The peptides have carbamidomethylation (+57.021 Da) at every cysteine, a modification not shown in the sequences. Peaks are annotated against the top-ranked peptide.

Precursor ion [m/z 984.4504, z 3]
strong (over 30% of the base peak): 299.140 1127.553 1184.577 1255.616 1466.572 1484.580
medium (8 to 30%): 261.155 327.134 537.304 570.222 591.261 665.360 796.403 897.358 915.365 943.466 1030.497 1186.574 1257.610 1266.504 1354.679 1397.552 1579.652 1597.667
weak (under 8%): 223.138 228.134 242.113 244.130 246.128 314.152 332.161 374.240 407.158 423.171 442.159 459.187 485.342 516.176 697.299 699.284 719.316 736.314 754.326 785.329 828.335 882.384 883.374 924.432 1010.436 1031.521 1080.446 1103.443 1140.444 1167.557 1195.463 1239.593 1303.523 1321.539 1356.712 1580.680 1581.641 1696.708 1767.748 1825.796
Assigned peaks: 228.13 [int LN]; 242.11 [int GPS]; 244.13 [y2-NH3+]; 261.16 [y2+]; 299.14 [a2+]; 314.15 [int MSI-H2O]; 327.13 [b2+]; 332.16 [int MSI]; 374.24 [y3+]; 407.16 [int YDQ]; 423.17 [int MQY]; 442.16 [b3+]; 537.30 [y4+]; 570.22 [b4+]; 591.26 [int PSFMQ]; 665.36 [y5+]; 699.28 [b11++]; 754.33 [int PSFMQY]; 796.40 [y6+]; 943.47 [y7+]; 1030.50 [y8+]; 1080.45 [b8+]; 1127.55 [y9+]; 1167.56 [y10-NH3+]; 1184.58 [y10+]; 1195.46 [b9+]; 1255.62 [y11+]; 1266.50 [b10+]; 1354.68 [y12+]; 1397.55 [b11+]; 1466.57 [b12-H2O+]; 1484.58 [b12+]; 1579.65 [b13-H2O+]; 1597.67 [b13+]; 1696.71 [b14+]; 1767.75 [b15+]
Match: YYDQPFEHDAMSIVAGPSFMQYLNK (prob. 0.99)
Molecular formula: C135H191N31O40S2
Calculated monoisotopic mass: 2950.3306 Da
Backbone bonds with an ion: 19 of 24
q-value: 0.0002

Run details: The sample is from Nitrososphaera viennensis EN76. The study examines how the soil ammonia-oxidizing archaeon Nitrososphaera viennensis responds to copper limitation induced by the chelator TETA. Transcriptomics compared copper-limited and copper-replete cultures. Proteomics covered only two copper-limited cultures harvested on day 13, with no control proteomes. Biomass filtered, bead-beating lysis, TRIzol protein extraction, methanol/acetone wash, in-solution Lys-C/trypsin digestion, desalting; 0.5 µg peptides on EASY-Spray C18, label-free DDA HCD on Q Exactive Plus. Experimental condition: strain: EN76; material: cells; treatment: copper limitation (TETA chelator); time: 13 days; extract: TRIzol protein extract. The proteins had been digested by trypsin. Spectrometer: Q Exactive Plus. Peaks come from MaxQuant's processed lists, in which most multiply charged fragments are given as 1+.